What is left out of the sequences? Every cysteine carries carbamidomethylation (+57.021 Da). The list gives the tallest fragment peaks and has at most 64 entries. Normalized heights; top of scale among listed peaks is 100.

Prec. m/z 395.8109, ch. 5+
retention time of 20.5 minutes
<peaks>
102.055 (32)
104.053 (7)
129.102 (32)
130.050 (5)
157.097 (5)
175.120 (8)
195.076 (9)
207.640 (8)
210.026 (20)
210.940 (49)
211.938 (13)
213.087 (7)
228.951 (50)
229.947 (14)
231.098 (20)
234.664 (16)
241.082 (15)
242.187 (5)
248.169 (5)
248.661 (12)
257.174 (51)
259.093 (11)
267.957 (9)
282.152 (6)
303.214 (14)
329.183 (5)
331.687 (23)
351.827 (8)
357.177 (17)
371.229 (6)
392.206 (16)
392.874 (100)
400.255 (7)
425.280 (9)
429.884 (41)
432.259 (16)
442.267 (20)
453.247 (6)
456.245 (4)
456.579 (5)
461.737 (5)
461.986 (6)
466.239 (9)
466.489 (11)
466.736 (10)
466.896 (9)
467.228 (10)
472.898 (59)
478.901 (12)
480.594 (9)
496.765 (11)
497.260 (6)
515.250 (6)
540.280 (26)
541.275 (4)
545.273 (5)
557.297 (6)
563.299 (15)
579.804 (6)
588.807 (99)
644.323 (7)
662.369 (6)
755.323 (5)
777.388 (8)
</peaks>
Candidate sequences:
#1 LKEAVEEPSSKDVMEKR	0.99
Calculated mass: 1974.0092 Da
Precursor error: +4.5 ppm
Bonds covered: 14 of 16
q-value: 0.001
Protein: Chromogranin-A (CHGA, P10645)
Position in protein: 117-133
Organism: Homo sapiens
Precursor neutral mass: 1974.018 Da
Peak assignments: 175.12 (y1), 303.21 (y2), 432.26 (y3), 563.30 (y4), 282.15 (y4(2+)), 662.37 (y5), 331.69 (y5(2+)), 777.39 (y6), 453.25 (y7(2+)), 496.77 (y8(2+)), 540.28 (y9(2+)), 588.81 (y10(2+)), 392.87 (y10(3+)), 478.90 (y12(3+)), 242.19 (b2), 371.23 (b3), 442.27 (b4), 579.80 (y10-H2O(2+)), 644.32 (y11-H2O(2+)), 392.21 (precursor-H2O(5+)), 329.18 (int KEA), 515.25 (int PSSKD), 102.06 (imm(E)), 104.05 (imm(M))

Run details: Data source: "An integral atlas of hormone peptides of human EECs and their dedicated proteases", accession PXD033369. The sample was sourced from Homo sapiens. Experimental condition: genotype: CPE knockout. Proteolytic digestion was not part of the sample preparation. Measurements were performed with Orbitrap Exploris 480 as the instrument.